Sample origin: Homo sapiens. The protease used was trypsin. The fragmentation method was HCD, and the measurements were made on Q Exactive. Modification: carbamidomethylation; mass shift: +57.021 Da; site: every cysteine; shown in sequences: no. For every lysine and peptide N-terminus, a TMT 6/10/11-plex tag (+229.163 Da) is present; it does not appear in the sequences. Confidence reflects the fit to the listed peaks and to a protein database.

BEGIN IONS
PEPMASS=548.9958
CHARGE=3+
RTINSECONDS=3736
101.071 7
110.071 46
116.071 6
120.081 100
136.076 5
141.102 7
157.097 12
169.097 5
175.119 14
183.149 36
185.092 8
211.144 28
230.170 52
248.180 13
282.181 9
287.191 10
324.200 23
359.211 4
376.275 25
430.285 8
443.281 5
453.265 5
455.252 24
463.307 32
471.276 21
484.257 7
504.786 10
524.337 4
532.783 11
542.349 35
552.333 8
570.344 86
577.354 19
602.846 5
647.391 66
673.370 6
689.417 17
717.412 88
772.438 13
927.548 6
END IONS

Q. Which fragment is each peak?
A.
m/z 120.081: immonium F
m/z 717.412: b5
m/z 570.344: b4
m/z 647.391: y4
m/z 230.170: tag ion
m/z 183.149: int. PL-CO
m/z 542.349: a4
m/z 463.307: y2
m/z 211.144: int. PL
m/z 376.275: y1
m/z 324.200: y4++
m/z 471.276: b3
m/z 689.417: a5
m/z 157.097: int. PS-CO
m/z 287.191: b1
m/z 282.181: int. PLA
m/z 185.092: int. PS
m/z 552.333: b4-H2O
m/z 141.102: int. AP-CO
m/z 927.548: b7
m/z 443.281: a3
m/z 453.265: b3-H2O
m/z 169.097: int. AP

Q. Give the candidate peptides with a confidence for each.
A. GPSVFPLAPSSK
Probability: 99%

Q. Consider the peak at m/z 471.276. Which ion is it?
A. The signal at m/z 471.276 corresponds to b3, namely the first 3 residues (GPS), charge 1+.

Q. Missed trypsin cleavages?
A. Count: 0.

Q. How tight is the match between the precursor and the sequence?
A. The deviation from the calculated m/z of 548.9957 is +0.2 ppm.

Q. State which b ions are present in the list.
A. b1, b3, b4, b5 and b7.